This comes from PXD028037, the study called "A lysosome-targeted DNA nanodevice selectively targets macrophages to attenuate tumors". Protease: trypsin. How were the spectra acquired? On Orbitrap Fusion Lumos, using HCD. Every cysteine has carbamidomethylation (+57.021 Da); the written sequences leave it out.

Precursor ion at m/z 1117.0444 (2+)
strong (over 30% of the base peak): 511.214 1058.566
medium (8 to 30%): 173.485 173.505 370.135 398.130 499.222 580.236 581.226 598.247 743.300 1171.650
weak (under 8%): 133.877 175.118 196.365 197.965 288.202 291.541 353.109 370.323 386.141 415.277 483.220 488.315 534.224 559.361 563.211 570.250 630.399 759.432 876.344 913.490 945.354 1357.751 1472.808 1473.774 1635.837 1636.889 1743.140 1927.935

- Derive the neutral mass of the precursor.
  In daltons, 2232.074, from (m/z − 1.00728) × 2.

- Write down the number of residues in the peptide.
  21 residues.

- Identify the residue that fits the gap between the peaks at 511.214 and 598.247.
  Gap: 87.033 | Match: serine (S) | Residue mass: 87.032

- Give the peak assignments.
  y1 +R = 175.12 | y2 +I = 288.20 | y4 +SI = 488.32 | y5 +A = 559.36 | y6 +A = 630.40 | y7 +E = 759.43 | y10 +PMA = 1058.57 | y11 +I = 1171.65 | y13 +SV = 1357.75 | y15 +YD = 1635.84 | b4 = 398.13 | b5 +L = 511.21 | b6 +S = 598.25 | b8 +YD = 876.34 | b6-H2O = 580.24 | b6-NH3 = 581.23 | b7-H2O = 743.30 | b9-H2O = 945.35 | a4 = 370.14 | a5 = 483.22 | a6 = 570.25

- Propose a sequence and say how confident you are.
  [Gln->pyro-Glu]-QGDNLSYDSVIPMAEAASIIR
Conf.: 99%
Not ruled out: -